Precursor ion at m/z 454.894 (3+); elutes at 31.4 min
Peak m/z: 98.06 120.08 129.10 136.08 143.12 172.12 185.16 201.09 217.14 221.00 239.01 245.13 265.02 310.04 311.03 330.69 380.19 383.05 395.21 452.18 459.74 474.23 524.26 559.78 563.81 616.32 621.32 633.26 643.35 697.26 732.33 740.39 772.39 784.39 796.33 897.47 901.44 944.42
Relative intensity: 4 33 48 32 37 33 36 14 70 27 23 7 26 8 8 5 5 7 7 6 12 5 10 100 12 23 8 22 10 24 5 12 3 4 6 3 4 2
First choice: MIAEEESLRER
Reliability: 99%
Alternatives: none
Modified residues: none
Theoretical neutral mass: 1361.6609 Da
Matched intensity: 36%
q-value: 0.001
Protein: Protein regulator of cytokinesis 1 (Prc1, Q99K43)
Observed mass: 1361.660 Da
Assignments:
y5(2+)	330.69
y6(2+)	395.21
y7(2+)	459.74
y8(2+)	524.26
y9(2+)	559.78
y10(2+)	616.32
b2	245.13
y5-NH3	643.35
y6-NH3	772.39
y7-NH3	901.44
a2	217.14

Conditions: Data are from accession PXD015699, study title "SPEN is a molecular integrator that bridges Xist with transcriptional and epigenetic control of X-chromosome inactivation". Sample source (organism): Mus musculus. Recorded for this sample: material: nuclear extract; extract: GFP-trap immunoprecipitate. The peptides come from proteins digested with trypsin. MS/MS on Q Exactive HF-X, fragmentation by HCD.